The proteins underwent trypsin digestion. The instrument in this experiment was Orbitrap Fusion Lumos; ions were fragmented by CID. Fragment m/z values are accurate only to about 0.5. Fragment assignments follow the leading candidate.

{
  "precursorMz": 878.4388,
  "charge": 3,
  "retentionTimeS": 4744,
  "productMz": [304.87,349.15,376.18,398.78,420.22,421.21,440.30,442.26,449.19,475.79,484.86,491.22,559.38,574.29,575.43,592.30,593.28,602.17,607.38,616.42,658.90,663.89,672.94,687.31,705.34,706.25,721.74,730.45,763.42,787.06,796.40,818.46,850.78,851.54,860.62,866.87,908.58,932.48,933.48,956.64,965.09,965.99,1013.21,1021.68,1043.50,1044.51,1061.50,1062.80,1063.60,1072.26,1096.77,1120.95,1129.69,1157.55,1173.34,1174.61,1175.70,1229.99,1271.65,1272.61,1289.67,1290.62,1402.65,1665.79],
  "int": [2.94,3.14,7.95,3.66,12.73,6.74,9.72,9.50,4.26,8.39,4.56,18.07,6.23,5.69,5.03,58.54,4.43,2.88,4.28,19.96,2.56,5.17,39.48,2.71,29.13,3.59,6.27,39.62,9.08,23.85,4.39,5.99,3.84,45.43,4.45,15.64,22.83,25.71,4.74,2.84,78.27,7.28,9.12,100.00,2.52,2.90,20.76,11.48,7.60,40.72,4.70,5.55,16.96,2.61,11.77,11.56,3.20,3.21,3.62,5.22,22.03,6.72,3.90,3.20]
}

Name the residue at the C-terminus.
Arginine (R)

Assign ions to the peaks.
349.15 -> b4 2+; 376.18 -> y3; 398.78 -> b5 2+; 440.30 -> b6-H2O 2+; 442.26 -> b1; 449.19 -> b6 2+; 475.79 -> b7-H2O 2+; 484.86 -> b7 2+; 491.22 -> y4; 559.38 -> b8 2+; 574.29 -> y5-H2O; 592.30 -> y5; 593.28 -> y5 isotope; 616.42 -> b9 2+; 663.89 -> b10-H2O 2+; 672.94 -> b10 2+; 687.31 -> y6-H2O; 705.34 -> y6; 706.25 -> y6 isotope; 730.45 -> b11 2+; 787.06 -> b12 2+; 796.40 -> b5; 818.46 -> y7; 851.54 -> b13 2+; 908.58 -> b14 2+; 932.48 -> y8; 933.48 -> y8 isotope; 965.09 -> b15 2+; 1021.68 -> b16 2+; 1043.50 -> y9-H2O; 1044.51 -> y9-NH3; 1061.50 -> y9; 1072.26 -> b17 2+; 1096.77 -> y20 2+; 1129.69 -> b18 2+; 1157.55 -> y10-NH3; 1173.34 -> b19 2+; 1174.61 -> y10; 1175.70 -> y10 isotope; 1271.65 -> y11-H2O; 1272.61 -> y11-NH3; 1289.67 -> y11; 1290.62 -> y11 isotope; 1402.65 -> y12; 1665.79 -> y14

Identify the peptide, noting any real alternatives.
* (+304.21)-HPSAVTAC(+45.99)NLDLENLITDSNR (prob. 0.99)

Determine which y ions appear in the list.
y3, y4, y5, y6, y7, y8, y9, y10, y11, y12, y14 and y20.

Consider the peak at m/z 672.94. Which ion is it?
The ion b10 2+ gives the peak at m/z 672.94; it corresponds to the first 10 residues (HPSAVTACNL), charge 2+.

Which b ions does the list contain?
b1, b4, b5, b6, b7, b8, b9, b10, b11, b12, b13, b14, b15, b16, b17, b18 and b19.

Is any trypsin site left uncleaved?
Missed sites: 0.